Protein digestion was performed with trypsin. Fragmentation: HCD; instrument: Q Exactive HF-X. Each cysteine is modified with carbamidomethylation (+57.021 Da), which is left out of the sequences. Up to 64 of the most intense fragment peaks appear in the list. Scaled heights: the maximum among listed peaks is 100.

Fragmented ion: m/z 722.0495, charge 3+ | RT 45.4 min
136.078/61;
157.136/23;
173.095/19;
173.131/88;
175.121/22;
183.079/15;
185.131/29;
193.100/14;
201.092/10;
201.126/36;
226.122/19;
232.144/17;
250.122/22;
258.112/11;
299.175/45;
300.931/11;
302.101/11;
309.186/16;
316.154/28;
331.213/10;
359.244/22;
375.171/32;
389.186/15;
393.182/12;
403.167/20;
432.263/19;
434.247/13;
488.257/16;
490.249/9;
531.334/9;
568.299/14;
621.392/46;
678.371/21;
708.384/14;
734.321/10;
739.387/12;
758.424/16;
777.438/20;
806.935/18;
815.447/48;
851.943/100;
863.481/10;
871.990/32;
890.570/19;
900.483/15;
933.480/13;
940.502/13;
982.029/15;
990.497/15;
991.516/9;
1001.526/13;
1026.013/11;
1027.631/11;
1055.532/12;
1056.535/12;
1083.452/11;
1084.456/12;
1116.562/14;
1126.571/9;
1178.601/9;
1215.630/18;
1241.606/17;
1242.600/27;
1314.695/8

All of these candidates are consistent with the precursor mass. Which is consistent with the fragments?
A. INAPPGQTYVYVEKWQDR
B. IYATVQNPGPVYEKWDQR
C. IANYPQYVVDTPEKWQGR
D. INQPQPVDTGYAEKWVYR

Answer: C
The b and y ions that match come to 4 for A, 2 for B, 14 for C and 3 for D.

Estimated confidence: 90%
Fragment ions:
m/z 136.08: Imm-Y
m/z 157.14: a2+
m/z 175.12: y1+
m/z 185.13: b2+
m/z 232.14: y2+
m/z 299.18: b3+
m/z 316.15: internal-VDT
m/z 375.17: internal-NYP
m/z 389.19: internal-YPQ
m/z 488.26: internal-PQYV
m/z 739.39: y12++
m/z 851.94: y14++
m/z 900.48: y7+
m/z 933.48: y15++
m/z 990.50: y16++
m/z 1001.53: y8+
m/z 1026.01: y17++
m/z 1116.56: y9+
m/z 1215.63: y10+
m/z 1314.70: y11+